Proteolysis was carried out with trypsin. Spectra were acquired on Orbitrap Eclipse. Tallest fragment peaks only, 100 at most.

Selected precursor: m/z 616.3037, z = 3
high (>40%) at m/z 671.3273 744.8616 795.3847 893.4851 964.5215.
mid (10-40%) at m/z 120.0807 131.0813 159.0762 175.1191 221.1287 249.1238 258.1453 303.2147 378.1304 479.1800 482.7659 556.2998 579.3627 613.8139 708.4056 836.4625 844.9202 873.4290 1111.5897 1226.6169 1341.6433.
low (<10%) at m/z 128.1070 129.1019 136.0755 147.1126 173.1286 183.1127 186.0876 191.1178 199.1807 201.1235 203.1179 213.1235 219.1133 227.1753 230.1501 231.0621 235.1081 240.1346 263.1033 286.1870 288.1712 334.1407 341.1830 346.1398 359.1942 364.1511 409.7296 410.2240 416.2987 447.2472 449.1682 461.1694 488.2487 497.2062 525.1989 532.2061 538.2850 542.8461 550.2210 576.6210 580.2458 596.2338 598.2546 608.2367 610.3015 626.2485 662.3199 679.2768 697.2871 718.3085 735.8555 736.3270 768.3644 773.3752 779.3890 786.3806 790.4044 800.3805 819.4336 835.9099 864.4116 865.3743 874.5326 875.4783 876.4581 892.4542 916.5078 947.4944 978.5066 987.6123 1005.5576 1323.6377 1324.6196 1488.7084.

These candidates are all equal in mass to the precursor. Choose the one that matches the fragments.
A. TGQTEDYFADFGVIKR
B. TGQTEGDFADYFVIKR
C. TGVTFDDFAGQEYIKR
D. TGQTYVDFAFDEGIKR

C
Count the b and y ions that match: 6 for A, 6 for B, 24 for C and 7 for D.

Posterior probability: 0.99
Fragment matches: immonium F (120.0807), a2 (131.0813), immonium Y (136.0755), b2 (159.0762), internal-VT-CO (173.1286), y1 (175.1191), internal-VT-H2O (183.1127), internal-GQ (186.0876), internal-FA-CO (191.1178), internal-VT (201.1235), internal-FA (219.1133), internal-TF-CO (221.1287), a3 (230.1501), internal-DD (231.0621), internal-FD-CO (235.1081), b3-H2O (240.1346), internal-TF (249.1238), b3 (258.1453), internal-FD (263.1033), y2-NH3 (286.1870), y2 (303.2147), internal-DFA (334.1407), b4-H2O (341.1830), internal-TFD-H2O (346.1398), b4 (359.1942), internal-TFD (364.1511), internal-FDD (378.1304), y6-H2O^2+ (409.7296), y6-NH3^2+ (410.2240), y3 (416.2987), y7^2+ (447.2472), internal-DDFA (449.1682), internal-TFDD (479.1800), y8^2+ (482.7659), b5-H2O (488.2487), internal-FDDF (525.1989), y9^2+ (556.2998), y4 (579.3627), prec-H2O^3+ (610.3015), y10^2+ (613.8139), y11-H2O^2+ (662.3199), y11^2+ (671.3273), y5 (708.4056), b7-H2O (718.3085), y12-H2O^2+ (735.8555), y12^2+ (744.8616), y13-H2O^2+ (786.3806), y13^2+ (795.3847), y6-NH3 (819.4336), y14-H2O^2+ (835.9099), y6 (836.4625), y14^2+ (844.9202), b8-H2O (865.3743), y15^2+ (873.4290), y7-H2O (875.4783), y7-NH3 (876.4581), y7 (893.4851), y8-NH3 (947.4944), y8 (964.5215), y9 (1111.5897), y10 (1226.6169), y11-H2O (1323.6377), y11-NH3 (1324.6196), y11 (1341.6433), y12 (1488.7084)